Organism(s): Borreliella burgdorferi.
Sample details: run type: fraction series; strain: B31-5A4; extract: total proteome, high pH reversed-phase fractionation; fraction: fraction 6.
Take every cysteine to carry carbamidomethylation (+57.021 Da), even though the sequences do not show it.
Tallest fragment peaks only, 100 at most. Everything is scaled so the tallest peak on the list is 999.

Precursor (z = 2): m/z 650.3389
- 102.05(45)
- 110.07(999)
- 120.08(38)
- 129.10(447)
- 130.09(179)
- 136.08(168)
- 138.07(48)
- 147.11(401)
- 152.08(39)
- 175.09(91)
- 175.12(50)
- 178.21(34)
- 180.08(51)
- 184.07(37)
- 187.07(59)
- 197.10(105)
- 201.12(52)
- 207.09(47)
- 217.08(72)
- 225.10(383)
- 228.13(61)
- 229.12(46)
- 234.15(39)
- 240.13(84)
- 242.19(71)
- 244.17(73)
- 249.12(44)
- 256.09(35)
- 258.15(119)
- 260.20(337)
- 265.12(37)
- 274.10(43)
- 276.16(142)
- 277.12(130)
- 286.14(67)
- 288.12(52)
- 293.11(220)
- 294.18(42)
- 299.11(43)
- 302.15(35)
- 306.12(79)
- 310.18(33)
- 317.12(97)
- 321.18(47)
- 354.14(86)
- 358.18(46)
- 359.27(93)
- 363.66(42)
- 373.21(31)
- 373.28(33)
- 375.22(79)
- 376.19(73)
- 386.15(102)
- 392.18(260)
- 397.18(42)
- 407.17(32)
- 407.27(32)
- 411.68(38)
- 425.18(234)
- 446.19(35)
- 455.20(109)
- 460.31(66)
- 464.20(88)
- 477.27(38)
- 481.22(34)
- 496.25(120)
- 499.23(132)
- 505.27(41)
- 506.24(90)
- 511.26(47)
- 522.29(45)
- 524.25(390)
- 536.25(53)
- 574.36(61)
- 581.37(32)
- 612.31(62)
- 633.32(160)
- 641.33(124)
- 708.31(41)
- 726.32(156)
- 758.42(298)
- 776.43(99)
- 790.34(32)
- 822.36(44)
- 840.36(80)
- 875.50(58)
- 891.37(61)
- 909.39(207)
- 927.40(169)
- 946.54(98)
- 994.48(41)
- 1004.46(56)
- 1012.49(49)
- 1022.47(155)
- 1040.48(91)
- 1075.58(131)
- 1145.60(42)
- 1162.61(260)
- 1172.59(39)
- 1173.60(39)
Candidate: HSEAVW(ox)NSLIK
Est. probability: 99%
Modified residues: oxidation on W6; Molecular formula: C58H90N16O18; Calculated mass: 1298.6619 Da; Intensity explained: 65%; Observed mass: 1298.663 Da; Order taken from the database: none
Matched peaks: immonium E = 102.05, immonium H = 110.07, y1-H2O = 129.10, y1-NH3 = 130.09, y1 = 147.11, a2 = 197.10, SL internal = 201.12, b2-H2O = 207.09, SE internal = 217.08, b2 = 225.10, y2-H2O = 242.19, y2 = 260.20, SEA internal = 288.12, VW(ox) internal = 302.15, W(ox)N internal = 317.12, b3 = 354.14, b6^2 = 363.66, y3 = 373.28, a4 = 397.18, b4-H2O = 407.17, b7-H2O^2 = 411.68, b4 = 425.18, b8-H2O^2 = 455.20, y4 = 460.31, b8^2 = 464.20, a5 = 496.25, b5-H2O = 506.24, b5 = 524.25, y5 = 574.36, prec-H2O^2 = 641.33, b6-H2O = 708.31, b6 = 726.32, y6-H2O = 758.42, y6 = 776.43, b7-H2O = 822.36, b7 = 840.36, y7 = 875.50, b8-H2O = 909.39, b8 = 927.40, y8 = 946.54, a9 = 1012.49, b9-H2O = 1022.47, b9 = 1040.48, y9 = 1075.58, y10 = 1162.61